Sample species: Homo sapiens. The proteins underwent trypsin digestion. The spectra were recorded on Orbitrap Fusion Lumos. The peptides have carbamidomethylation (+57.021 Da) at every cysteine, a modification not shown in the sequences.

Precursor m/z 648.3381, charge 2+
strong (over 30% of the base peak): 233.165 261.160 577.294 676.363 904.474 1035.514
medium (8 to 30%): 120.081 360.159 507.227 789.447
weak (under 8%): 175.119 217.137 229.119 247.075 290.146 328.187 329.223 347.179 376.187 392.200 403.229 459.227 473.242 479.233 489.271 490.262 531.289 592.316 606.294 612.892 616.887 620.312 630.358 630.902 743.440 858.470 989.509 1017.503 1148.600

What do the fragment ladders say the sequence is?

A precursor at m/z 648.3381 with charge 2+ means a neutral mass of 1294.662 Da.

y ladder (C-terminus first), start = water + proton (19.018):
y1 175.119: +156.101 = R
y2 290.146: +115.027 = a mass that would fit D
y3 403.229: +113.083 = L/I
y4 490.262: +87.033 = S
y5 577.294: +87.032 = S
y6 676.363: +99.069 = V
y7 789.447: +113.084 = L/I
y8 904.474: +115.027 = D
y9 1035.514: +131.040 = M
y10 1148.600: +113.086 = L/I
Step from the final y ion to the whole peptide (MH+): 147.07 = F

b fragments, read from the N-terminus, starting with one proton (1.007):
b2 261.160: +260.153 = a gap that could be F + L/I
b3 392.200: +131.040 = M
b4 507.227: +115.027 = D
b5 620.312: +113.085 = L/I

These steps get as far as FLMDLVSSL[115.027 Da]R, leaving the gaps open. L is written for L/I.

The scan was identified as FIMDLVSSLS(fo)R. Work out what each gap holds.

- S(fo): calculated 115.027, observed 115.027
Peptide mass: 1294.659 Da (calculated).

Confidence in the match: 90%
Ions assigned: {"120.081": "imm F", "175.119": "y1", "229.119": "int(DL)", "233.165": "a2", "247.075": "int(MD)", "261.160": "b2", "290.146": "y2", "328.187": "int(DLV)", "360.159": "int(IMD)", "392.200": "b3", "403.229": "y3", "459.227": "int(MDLV)", "473.242": "int(IMDL)", "479.233": "a4", "490.262": "y4", "507.227": "b4", "577.294": "y5", "592.316": "a5", "620.312": "b5", "676.363": "y6", "789.447": "y7", "904.474": "y8", "1017.503": "y9-H2O", "1035.514": "y9", "1148.600": "y10"}